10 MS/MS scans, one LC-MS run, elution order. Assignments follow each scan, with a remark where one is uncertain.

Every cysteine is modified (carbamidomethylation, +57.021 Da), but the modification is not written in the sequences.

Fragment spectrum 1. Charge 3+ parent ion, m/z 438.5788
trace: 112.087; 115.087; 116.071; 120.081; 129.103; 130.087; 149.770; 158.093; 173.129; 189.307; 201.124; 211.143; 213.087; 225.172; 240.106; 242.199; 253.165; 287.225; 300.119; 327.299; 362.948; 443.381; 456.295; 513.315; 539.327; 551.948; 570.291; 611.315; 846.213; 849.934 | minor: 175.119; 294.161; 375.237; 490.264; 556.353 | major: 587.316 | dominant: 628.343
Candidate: RIVSGDVPDSLR (99%)
Labelled peaks:
m/z 112.087: imm R-17
m/z 158.093: y1-17
m/z 173.129: internal SL-28
m/z 175.119: y1
m/z 201.124: internal SL
m/z 213.087: internal PD
m/z 242.199: a2
m/z 253.165: b2-17
m/z 294.161: y5^2
m/z 300.119: internal PDS
m/z 375.237: y3
m/z 456.295: b4
m/z 490.264: y4
m/z 513.315: b5
m/z 570.291: y5-17
m/z 587.316: y5
m/z 611.315: b6-17
m/z 628.343: b6

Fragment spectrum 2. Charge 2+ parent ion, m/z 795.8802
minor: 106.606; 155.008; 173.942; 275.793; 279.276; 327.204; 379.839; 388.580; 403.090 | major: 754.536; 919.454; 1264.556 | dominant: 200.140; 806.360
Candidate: NLVCNAIAGQSCQR (60%)
Labelled peaks:
m/z 200.140: a2
m/z 327.204: b3
m/z 806.360: y7
m/z 919.454: y8
m/z 1264.556: y11

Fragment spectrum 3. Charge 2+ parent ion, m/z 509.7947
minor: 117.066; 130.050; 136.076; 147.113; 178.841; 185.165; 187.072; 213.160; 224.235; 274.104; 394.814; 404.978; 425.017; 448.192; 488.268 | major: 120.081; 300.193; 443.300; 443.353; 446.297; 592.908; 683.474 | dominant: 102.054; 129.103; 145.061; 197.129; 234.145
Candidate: SGESLVLVSK (99%)
Labelled peaks:
m/z 102.054: imm E
m/z 117.066: a2
m/z 129.103: y1-18
m/z 145.061: b2
m/z 147.113: y1
m/z 234.145: y2
m/z 274.104: b3
m/z 300.193: internal SLV
m/z 446.297: y4

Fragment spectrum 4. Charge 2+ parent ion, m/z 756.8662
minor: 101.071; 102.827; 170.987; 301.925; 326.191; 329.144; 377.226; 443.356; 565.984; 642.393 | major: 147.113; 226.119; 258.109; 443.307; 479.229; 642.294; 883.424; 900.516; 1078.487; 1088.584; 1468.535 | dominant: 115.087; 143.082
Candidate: AAADAMVIQYGGSMK (90%)
Labelled peaks:
m/z 101.071: imm Q
m/z 115.087: a2
m/z 143.082: b2
m/z 147.113: y1
m/z 258.109: internal AAD
m/z 329.144: b4
m/z 479.229: y5
m/z 642.294: y6
m/z 883.424: y8

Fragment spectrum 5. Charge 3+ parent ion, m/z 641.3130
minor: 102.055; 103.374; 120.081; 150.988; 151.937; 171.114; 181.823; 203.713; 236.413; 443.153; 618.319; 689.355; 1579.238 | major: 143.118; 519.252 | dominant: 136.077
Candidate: GLYLEQAEEEAAVQESR (90%)
Labelled peaks:
m/z 102.055: imm E
m/z 136.077: imm Y
m/z 143.118: a2
m/z 171.114: b2
m/z 519.252: y4
m/z 618.319: y5
m/z 689.355: y6

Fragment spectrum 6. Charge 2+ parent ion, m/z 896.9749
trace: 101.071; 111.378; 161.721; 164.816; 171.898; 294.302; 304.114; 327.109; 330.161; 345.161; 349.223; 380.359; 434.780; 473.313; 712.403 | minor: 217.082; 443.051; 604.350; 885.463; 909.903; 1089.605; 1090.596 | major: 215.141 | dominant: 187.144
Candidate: TLTDSSVGVITDMNVIK (90%)
Labelled peaks:
m/z 187.144: a2
m/z 215.141: b2
m/z 217.082: internal TD
m/z 304.114: internal TDS
m/z 345.161: internal MNV
m/z 473.313: y4
m/z 604.350: y5
m/z 1089.605: y10

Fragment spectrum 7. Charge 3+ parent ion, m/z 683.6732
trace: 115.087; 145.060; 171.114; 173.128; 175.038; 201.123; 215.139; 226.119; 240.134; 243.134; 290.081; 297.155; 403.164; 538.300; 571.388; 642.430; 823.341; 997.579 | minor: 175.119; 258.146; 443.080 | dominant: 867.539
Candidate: CELINDLPQDAEISIYR (90%)
Labelled peaks:
m/z 175.119: y1
m/z 290.081: b2
m/z 403.164: b3
m/z 538.300: y4

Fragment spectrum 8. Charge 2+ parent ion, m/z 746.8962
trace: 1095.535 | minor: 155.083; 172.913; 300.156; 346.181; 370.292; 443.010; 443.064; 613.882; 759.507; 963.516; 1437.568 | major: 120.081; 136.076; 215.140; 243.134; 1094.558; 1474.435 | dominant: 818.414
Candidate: LEGVYLPVFEGNR (90%)
Labelled peaks:
m/z 120.081: imm F
m/z 136.076: imm Y
m/z 215.140: a2
m/z 243.134: b2
m/z 300.156: b3
m/z 346.181: y3
m/z 818.414: y7
m/z 1094.558: y9

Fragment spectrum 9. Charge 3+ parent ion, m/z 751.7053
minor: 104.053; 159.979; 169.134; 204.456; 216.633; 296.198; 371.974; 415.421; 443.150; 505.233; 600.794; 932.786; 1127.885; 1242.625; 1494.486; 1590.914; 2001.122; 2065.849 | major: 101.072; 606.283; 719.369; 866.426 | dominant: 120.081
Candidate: MGQPVVGLTENNFFLTESNR (60%)
Labelled peaks:
m/z 101.072: imm Q
m/z 104.053: imm M
m/z 120.081: imm F
m/z 296.198: internal PVV
m/z 505.233: y4
m/z 606.283: y5
m/z 719.369: y6
m/z 866.426: y7

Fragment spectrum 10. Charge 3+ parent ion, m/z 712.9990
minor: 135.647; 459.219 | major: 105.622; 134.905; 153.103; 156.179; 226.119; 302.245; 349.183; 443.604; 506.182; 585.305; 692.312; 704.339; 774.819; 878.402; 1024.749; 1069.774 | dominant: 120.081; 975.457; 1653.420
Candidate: FLAMGTPSEPMPWDLDSSR (60%)
Labelled peaks:
m/z 120.081: imm F
m/z 349.183: y3
m/z 692.312: y6
m/z 878.402: y7
m/z 975.457: y8

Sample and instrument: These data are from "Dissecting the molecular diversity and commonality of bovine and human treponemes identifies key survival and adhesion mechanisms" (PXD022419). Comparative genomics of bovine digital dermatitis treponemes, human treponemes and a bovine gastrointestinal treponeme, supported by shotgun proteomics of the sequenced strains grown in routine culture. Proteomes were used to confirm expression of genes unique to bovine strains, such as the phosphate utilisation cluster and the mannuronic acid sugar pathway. Experimental condition: material: cell pellet. Digest: trypsin. Mass spectrometer: Q Exactive.